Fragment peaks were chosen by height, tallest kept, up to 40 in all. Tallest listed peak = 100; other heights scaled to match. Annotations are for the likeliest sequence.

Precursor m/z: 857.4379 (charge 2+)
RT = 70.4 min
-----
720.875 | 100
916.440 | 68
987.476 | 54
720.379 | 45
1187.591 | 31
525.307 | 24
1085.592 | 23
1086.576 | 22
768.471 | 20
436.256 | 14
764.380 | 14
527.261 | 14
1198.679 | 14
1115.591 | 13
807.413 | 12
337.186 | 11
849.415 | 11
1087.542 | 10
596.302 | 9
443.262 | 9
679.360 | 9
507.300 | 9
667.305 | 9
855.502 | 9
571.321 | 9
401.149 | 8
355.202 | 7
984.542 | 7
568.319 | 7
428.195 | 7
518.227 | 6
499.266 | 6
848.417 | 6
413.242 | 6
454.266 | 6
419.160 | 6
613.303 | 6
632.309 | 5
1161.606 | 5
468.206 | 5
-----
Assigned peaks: 428.195 = b4, 454.266 = int(PGVTV), 499.266 = a5, 525.307 = int(PGVTVA), 527.261 = b5, 720.875 = y13++, 764.380 = y14++, 848.417 = parent-H2O++, 916.440 = y7, 987.476 = y8, 1187.591 = y10
Shortlist:
- WSPGVTVAPEMC(+71.04)PIR (prob. 85%)
PTMs: propionamide on C12; Matched intensity: 50%; Backbone bonds with an ion: 6 of 14; Protein: Fibrillin-1 (FBN1, P35555); Stretches of unproven order: P3-G4, T6-V7, P9-R15

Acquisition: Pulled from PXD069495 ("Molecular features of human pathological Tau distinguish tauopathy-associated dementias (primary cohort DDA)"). Sample origin: Homo sapiens. Conditions of this sample: material: cerebral cortex; clinical group: Alzheimer disease; extract: sarkosyl-insoluble fraction. Enzyme: trypsin. For these measurements the instrument was timsTOF Pro.